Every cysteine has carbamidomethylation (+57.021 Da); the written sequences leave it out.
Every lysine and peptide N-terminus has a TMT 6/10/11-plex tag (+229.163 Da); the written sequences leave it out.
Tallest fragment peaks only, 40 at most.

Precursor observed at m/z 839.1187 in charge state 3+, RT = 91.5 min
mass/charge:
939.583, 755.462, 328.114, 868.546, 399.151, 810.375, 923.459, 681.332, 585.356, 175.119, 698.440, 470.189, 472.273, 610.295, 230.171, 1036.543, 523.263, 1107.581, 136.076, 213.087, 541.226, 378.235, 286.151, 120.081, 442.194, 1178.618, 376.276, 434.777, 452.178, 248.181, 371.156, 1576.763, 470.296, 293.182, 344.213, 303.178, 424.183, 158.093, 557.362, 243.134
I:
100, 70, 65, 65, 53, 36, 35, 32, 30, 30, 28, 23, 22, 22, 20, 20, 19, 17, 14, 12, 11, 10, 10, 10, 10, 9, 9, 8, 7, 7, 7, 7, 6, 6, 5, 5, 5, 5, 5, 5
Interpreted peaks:
m/z 175.119: y1
m/z 303.178: y2
m/z 523.263: y4
m/z 610.295: y5
m/z 681.332: y6
m/z 810.375: y7
m/z 923.459: y8
m/z 1036.543: y9
m/z 1107.581: y10
m/z 1178.618: y11
m/z 1576.763: y15
m/z 344.213: b1
m/z 472.273: b2
m/z 585.356: b3
m/z 698.440: b4
m/z 755.462: b5
m/z 868.546: b6
m/z 939.583: b7
m/z 158.093: y1-NH3
m/z 286.151: y2-NH3
m/z 557.362: a3
m/z 213.087: internal-PD
m/z 243.134: internal-LE
m/z 328.114: internal-PDD
m/z 399.151: internal-APDD
m/z 470.189: internal-PDDAA
m/z 541.226: internal-PDDAAA
m/z 136.076: immonium Y
m/z 230.171: intact tag
Possible peptides:
1) NQLLGLAPDDAAALLEASGYQR - 0.99
Calculated monoisotopic mass: 2514.3281 Da
Explained intensity: 90%
Backbone bonds with an ion: 17 of 21
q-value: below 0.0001
Measured neutral mass: 2514.334 Da
Residues whose order the peaks leave open: P8-A11, G19-Y20

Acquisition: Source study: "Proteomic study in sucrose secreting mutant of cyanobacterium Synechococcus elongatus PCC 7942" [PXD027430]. The sample material stems from Synechococcus elongatus PCC 7942 = FACHB-805. Proteomic analysis of a Synechococcus elongatus PCC 7942 strain engineered for inducible sucrose secretion, to see how sucrose export changes the proteome. Samples were TMT-labelled and pooled, so the single run holds several conditions mixed together. Sample conditions: strain: PCC 7942. The protease here was trypsin. Instrument used: Q Exactive HF.